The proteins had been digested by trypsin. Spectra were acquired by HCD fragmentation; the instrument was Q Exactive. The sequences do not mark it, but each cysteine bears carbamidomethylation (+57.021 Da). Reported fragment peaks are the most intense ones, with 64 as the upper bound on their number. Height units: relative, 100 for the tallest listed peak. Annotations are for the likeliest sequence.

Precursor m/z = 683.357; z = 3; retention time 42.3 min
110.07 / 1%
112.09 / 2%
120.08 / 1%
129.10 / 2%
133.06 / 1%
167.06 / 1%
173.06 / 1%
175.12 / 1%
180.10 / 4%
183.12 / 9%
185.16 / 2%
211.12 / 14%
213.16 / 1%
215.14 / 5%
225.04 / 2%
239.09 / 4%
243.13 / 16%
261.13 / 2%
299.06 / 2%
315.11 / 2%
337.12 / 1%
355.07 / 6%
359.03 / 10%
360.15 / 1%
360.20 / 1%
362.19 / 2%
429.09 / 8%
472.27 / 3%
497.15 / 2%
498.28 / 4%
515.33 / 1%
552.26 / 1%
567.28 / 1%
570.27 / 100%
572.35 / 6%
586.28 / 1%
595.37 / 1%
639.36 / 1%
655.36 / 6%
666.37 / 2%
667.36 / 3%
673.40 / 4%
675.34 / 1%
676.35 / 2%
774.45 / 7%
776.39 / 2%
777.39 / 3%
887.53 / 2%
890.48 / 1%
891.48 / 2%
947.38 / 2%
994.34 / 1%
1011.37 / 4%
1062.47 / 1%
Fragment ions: {"y8": 774.45, "y6": 572.35, "y7": 673.40, "y9": 887.53, "b2": 261.13, "R-NH3 immonium": 112.09, "y5": 515.33, "y1": 175.12, "b10": 1062.47}
Plausible peptides:
  LM[Oxidation]DSIGKGDEVLTTGGLIGR (90%)
Chemical formula: C86H150N24O31S
Calculated mass: 2047.0620 Da
Share of listed intensity explained: 10%
Backbone bonds with an ion: 8 of 19
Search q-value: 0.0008
Neutral mass: 2047.049 Da